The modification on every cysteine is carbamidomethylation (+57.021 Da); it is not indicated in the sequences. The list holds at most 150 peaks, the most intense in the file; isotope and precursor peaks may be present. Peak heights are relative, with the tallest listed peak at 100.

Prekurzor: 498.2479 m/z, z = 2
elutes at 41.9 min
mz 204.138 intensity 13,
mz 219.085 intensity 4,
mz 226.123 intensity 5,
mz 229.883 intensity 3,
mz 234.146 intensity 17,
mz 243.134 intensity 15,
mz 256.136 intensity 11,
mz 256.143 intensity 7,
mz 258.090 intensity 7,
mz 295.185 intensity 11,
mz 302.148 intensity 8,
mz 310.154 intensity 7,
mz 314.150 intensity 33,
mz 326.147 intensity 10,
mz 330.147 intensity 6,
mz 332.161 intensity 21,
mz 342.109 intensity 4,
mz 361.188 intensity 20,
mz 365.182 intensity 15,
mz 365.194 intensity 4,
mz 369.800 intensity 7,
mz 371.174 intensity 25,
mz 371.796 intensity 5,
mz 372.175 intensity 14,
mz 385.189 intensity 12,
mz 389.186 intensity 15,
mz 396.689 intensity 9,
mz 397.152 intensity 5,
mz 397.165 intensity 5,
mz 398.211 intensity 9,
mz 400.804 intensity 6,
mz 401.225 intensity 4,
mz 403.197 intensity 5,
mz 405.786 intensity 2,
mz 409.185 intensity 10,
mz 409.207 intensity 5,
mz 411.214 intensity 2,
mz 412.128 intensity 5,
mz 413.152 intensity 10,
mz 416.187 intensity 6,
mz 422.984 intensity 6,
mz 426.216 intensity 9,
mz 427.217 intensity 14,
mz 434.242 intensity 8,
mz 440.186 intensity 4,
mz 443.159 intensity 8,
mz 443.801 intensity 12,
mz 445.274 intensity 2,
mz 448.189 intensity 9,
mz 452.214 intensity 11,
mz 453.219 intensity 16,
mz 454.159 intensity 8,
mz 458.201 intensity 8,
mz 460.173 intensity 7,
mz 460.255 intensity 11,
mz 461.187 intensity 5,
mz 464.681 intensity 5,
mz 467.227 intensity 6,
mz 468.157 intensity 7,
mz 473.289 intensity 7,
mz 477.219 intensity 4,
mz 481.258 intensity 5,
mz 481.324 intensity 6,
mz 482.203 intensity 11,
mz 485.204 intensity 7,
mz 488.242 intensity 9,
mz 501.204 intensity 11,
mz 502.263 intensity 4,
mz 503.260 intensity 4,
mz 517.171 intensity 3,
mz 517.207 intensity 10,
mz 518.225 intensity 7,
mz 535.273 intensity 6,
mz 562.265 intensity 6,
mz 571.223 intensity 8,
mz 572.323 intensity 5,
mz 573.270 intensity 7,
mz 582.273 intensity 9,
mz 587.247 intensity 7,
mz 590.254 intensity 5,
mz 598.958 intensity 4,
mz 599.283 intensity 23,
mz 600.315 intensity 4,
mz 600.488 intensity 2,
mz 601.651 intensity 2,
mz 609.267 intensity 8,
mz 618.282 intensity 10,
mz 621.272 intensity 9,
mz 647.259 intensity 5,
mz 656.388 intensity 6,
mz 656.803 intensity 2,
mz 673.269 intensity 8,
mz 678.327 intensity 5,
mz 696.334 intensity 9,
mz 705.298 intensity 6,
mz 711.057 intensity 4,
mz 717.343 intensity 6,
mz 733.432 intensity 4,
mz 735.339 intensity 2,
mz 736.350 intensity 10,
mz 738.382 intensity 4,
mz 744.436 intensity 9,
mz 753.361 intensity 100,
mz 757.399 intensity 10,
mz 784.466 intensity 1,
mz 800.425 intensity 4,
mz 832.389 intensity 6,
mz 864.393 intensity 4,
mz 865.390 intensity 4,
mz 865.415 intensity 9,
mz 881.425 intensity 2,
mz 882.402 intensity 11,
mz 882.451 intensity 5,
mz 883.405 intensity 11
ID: LEGPFSMSK (0.99)
Formula: C44H70N10O14S | Monoisotopic mass: 994.4794 Da | Precursor mass error: +1.9 ppm | Share of listed intensity explained: 29% | Bonds covered: 7 of 8 | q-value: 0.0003 | Residues the ladder does not order: S8-K9
Labelled peaks: 234.146 [y2+], 243.134 [b2+], 302.148 [internal GPF], 314.150 [internal PFS-H2O], 332.161 [internal PFS], 365.182 [y3+], 452.214 [y4+], 599.283 [y5+], 678.327 [y6-H2O+], 696.334 [y6+], 735.339 [y7-H2O+], 753.361 [y7+], 864.393 [y8-H2O+], 865.390 [y8-NH3+], 882.402 [y8+], 883.405 [y8+ 13C]

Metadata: Protease for the digest: trypsin. The instrument used was timsTOF Pro.